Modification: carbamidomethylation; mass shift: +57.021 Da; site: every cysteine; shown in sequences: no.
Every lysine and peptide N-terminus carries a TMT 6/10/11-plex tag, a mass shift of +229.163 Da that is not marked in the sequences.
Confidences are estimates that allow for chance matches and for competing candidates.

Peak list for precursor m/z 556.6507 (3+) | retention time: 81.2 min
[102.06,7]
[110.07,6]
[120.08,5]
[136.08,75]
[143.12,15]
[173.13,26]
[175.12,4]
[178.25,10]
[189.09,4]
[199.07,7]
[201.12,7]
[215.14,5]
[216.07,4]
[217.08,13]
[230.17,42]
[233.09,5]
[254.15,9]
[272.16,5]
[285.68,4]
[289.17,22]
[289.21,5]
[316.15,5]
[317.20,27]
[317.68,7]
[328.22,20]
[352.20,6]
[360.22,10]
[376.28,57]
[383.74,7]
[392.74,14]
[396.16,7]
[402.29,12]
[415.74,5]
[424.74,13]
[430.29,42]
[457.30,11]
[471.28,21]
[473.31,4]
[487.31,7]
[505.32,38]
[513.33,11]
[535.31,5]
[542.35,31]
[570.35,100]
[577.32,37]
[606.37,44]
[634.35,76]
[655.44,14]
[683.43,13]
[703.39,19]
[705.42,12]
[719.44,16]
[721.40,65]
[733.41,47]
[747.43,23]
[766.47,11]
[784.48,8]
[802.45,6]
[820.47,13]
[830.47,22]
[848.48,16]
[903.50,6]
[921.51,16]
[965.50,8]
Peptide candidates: {"SIM(+15.99)GITVDTEK": "99%"}
Calculated mass: 1666.9217 Da | Precursor error: +5.1 ppm | Intensity explained: 67% | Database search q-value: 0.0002 | From protein: Nitrogen regulatory protein P-II (Dhaf_1788, B8FQE4) | Organism: Desulfitobacterium hafniense | Neutral mass: 1666.930 Da | Residues the ladder does not order: none
Fragment matches: immonium E 102.06; internal TV-CO 173.13; internal DT-CO 189.09; internal DT-H2O 199.07; internal TV 201.12; internal IT 215.14; internal DT 217.08; cleaved tag 230.17; internal GIT-H2O 254.15; internal GIT 272.16; a1 289.21; internal TVD 316.15; b1 317.20; y4-H2O++ 352.20; y1 376.28; a2 402.29; b2 430.29; y2-H2O 487.31; y2 505.32; b3-CH4SO 513.33; b4-CH4SO 570.35; b3 577.32; y3 606.37; b4 634.35; b5-CH4SO 683.43; y4-H2O 703.39; a5 719.44; y4 721.40; b5 747.43; b6-CH4SO 784.48; y5-H2O 802.45; y5 820.47; b6-H2O 830.47; b6 848.48; y6-H2O 903.50; y6 921.51

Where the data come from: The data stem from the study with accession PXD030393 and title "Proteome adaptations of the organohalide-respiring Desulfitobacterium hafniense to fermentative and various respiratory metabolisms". Species of origin: Desulfitobacterium hafniense DCB-2. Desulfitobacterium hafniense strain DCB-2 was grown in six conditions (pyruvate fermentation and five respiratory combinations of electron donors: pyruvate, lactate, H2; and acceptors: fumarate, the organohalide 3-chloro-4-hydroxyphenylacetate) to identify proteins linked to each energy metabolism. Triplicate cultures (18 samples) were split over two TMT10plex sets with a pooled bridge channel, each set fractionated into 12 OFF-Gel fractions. Sample conditions: strain: DCB-2; material: cells; extract: OFF-Gel peptide fraction; fraction: 02. Proteolysis: trypsin. Instrument = Orbitrap Fusion Lumos; fragmentation = HCD.